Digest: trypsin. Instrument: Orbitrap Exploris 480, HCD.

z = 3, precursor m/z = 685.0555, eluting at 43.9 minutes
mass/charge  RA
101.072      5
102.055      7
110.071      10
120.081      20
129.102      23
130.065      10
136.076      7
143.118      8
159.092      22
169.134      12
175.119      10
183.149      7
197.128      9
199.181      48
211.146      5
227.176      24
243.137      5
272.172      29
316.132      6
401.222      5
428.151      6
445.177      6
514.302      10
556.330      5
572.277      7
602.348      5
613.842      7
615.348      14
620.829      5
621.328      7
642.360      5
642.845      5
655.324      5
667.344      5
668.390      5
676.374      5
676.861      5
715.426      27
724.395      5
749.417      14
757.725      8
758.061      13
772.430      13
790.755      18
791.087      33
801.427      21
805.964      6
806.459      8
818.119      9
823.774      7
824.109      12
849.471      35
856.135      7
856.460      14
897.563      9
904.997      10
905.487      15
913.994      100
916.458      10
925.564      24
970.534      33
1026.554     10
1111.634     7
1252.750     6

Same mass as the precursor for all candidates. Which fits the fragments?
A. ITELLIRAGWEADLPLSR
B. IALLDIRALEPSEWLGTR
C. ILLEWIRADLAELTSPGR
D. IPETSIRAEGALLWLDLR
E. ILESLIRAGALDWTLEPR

Choice E, ILESLIRAGALDWTLEPR. Matching b and y ions: 2 for A, 2 for B, 4 for C, 4 for D and 14 for E.

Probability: 0.99
Assignments: 102.055 = imm. E; 159.092 = imm. W; 175.119 = y1; 199.181 = a2; 227.176 = b2; 272.172 = y2; 401.222 = y3; 514.302 = y4; 556.330 = b5; 615.348 = y5; 749.417 = y13²⁺; 801.427 = y6; 805.964 = y14²⁺; 806.459 = y14²⁺ 13C; 849.471 = y15²⁺; 904.997 = y16-H2O²⁺; 905.487 = y16-NH3²⁺; 913.994 = y16²⁺; 916.458 = y7; 970.534 = y17²⁺